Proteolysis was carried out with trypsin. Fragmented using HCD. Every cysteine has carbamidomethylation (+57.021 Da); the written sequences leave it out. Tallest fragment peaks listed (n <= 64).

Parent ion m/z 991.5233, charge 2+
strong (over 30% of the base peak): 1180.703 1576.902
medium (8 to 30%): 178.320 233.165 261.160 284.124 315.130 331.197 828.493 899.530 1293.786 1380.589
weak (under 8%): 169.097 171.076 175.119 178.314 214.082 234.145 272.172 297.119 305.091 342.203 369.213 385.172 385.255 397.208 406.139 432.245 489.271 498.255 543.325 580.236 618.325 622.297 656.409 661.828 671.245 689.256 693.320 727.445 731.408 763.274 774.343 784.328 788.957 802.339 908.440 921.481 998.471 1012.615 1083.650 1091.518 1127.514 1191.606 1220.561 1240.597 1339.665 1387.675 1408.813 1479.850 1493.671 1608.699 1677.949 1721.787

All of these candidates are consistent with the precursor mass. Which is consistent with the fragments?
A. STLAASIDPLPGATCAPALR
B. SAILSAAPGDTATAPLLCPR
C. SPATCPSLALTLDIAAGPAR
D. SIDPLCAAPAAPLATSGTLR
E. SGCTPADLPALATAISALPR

SGCTPADLPALATAISALPR, listed as E.

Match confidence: 99%
Annotated peaks: 169.097: PA internal | 175.119: y1 | 272.172: y2 | 284.124: PAD internal | 305.091: b3 | 369.213: SALP internal | 385.172: TPAD internal | 385.255: y3 | 397.208: PADL internal | 406.139: b4 | 543.325: y5 | 656.409: y6 | 671.245: b7-H2O | 689.256: b7 | 727.445: y7 | 774.343: a8 | 784.328: b8-H2O | 788.957: y16++ | 802.339: b8 | 828.493: y8 | 899.530: y9 | 1012.615: y10 | 1083.650: y11 | 1180.703: y12 | 1293.786: y13 | 1408.813: y14 | 1479.850: y15 | 1576.902: y16 | 1677.949: y17
Probably mixed in: FILDICECEALWTPSK, charge 2, m/z 991.47; its peaks: 234.145: y2 | 261.160: b2 | 331.197: y3 | 432.245: y4 | 489.271: b4 | 618.325: y5 | 731.408: y6 | 1091.518: y9 | 1220.561: y10 | 1380.589: y11 | 1493.671: y12 | 1608.699: y13 | 1721.787: y14